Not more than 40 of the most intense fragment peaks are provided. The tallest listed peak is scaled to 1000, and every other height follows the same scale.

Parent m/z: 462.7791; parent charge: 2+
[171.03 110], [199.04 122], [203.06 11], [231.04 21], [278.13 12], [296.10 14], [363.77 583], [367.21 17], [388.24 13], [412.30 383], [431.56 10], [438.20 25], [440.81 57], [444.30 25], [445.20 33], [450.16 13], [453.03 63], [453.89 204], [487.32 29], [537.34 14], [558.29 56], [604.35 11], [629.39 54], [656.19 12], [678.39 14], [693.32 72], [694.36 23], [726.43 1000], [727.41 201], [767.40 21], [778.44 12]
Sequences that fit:
* TPPAAVQLK	99%
Mods: none; Chemical formula: C42H73N11O12; Theoretical neutral mass: 923.5440 Da; Share of listed intensity explained: 88%; Bonds covered: 7 of 8; Residues whose order the peaks leave open: Q7-L8
Annotated peaks: a2 at 171.03 | b2 at 199.04 | b3-H2O at 278.13 | b3 at 296.10 | y7²⁺ at 363.77 | b4 at 367.21 | y3 at 388.24 | y8²⁺ at 412.30 | b5 at 438.20 | parent-H2O²⁺ at 453.89 | y4 at 487.32 | y5 at 558.29 | y6 at 629.39 | y7 at 726.43 | y7+i at 727.41 | b8 at 778.44

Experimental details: Cleavage enzyme: trypsin. The mass spectrometer used was LTQ Orbitrap Velos, with CID as the fragmentation method. Fragments were measured at unit resolution, so match them within 0.5 m/z.